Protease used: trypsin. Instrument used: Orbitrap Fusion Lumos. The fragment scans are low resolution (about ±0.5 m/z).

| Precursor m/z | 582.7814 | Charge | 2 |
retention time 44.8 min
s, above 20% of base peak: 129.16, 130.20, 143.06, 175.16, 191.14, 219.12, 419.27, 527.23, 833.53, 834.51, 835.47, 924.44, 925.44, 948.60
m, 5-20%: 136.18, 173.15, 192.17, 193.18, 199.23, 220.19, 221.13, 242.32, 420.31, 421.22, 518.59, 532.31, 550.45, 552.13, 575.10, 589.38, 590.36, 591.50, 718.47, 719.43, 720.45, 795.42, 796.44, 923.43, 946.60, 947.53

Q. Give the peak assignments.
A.
ion	m/z
y1-H2O	129.16
a2	191.14
b2	219.12
y5	419.27
y6	532.31
y7	589.38
y8	718.47
y9	833.53
y10	946.60

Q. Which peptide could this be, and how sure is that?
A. SMIDEGIGGTGK
Reliability: firm
Other contenders: none

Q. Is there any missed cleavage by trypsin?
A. None were missed.

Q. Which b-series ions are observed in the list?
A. b2.